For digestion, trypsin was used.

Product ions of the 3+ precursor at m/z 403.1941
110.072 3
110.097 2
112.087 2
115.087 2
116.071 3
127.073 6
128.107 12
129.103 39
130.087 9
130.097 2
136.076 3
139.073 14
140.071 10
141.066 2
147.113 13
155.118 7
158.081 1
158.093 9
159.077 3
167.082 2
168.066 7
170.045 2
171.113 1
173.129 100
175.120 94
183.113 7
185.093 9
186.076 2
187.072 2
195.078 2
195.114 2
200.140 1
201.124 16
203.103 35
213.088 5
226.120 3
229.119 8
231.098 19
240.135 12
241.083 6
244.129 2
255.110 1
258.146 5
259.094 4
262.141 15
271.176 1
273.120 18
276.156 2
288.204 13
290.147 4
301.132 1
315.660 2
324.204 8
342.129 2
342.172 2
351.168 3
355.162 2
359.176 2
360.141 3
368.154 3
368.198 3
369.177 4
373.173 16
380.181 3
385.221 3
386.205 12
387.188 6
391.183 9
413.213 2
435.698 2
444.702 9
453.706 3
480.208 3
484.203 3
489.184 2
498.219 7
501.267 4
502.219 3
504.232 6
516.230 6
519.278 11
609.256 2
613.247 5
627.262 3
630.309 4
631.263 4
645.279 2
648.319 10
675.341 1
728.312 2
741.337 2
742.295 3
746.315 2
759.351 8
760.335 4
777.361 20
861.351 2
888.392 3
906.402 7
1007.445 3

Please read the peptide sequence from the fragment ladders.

The neutral mass is 1206.560 Da for the 3+ precursor at m/z 403.1941.

y series, read from the C-terminus, starting from water plus a proton (19.018):
y1 147.113: +128.095 = K
y2 262.141: +115.028 = D
y3 391.183: +129.042 = E
y4 519.278: +128.095 = K
y5 648.319: +129.041 = E
y6 777.361: +129.042 = E
y7 906.402: +129.041 = E
y8 1007.445: +101.043 = T
Last y -> MH+ (whole peptide): 200.12 = possibly L/I + S, or T + V (order not shown)

From these steps alone: [gap 200.12]TEEEKEDK.

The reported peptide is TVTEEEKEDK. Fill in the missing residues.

Gap 200.12 -> TV (200.116)
Peptide mass: 1206.562 Da (calculated).

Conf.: 99%
Marked peaks: 147.113: y1; 262.141: y2; 391.183: y3; 519.278: y4; 648.319: y5; 777.361: y6; 906.402: y7; 453.706: y7 2+; 1007.445: y8; 504.232: y8 2+; 201.124: b2; 129.103: y1-H2O; 130.087: y1-NH3; 244.129: y2-H2O; 373.173: y3-H2O; 501.267: y4-H2O; 630.309: y5-H2O; 315.660: y5-H2O 2+; 759.351: y6-H2O; 760.335: y6-NH3; 380.181: y6-H2O 2+; 888.392: y7-H2O; 444.702: y7-H2O 2+; 183.113: b2-H2O; 173.129: a2; 342.129: int. TEE-H2O; 360.141: int. TEE; 369.177: int. EEK-H2O; 387.188: int. EEK; 489.184: int. TEEE; 516.230: int. EEEK